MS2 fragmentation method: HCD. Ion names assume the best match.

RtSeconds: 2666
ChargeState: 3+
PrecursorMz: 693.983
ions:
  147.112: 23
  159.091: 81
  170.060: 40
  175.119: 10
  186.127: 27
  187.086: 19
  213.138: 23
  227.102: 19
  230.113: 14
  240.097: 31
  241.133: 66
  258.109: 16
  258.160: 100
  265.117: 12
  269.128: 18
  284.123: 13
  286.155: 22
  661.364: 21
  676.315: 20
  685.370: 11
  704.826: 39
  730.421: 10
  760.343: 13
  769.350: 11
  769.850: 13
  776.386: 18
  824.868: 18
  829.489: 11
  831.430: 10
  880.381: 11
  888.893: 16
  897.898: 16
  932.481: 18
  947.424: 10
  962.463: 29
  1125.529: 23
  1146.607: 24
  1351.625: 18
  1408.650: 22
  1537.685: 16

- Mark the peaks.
  y1 (147.112) | imm(W) (159.091) | internal-PE (227.102) | internal-TQ (230.113) | internal-EQ-18 (240.097) | internal-EQ (258.109) | a2 (258.160) | internal-EGP (284.123) | b2 (286.155) | y5 (661.364) | y10^2 (676.315) | y11^2 (704.826) | y12-18^2 (760.343) | y12^2 (769.350) | y12^2 13C (769.850) | y6 (776.386) | y13-17^2 (824.868) | y14-18^2 (888.893) | y14^2 (897.898) | y15^2 (947.424) | y7 (962.463) | y8 (1125.529) | y10 (1351.625) | y11 (1408.650) | y12 (1537.685)

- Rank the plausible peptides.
  WVEQEGPEYWDRETQK (99%)

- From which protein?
  HLA class I histocompatibility antigen, C alpha chain (HLA-C, P10321), residues 75 to 90.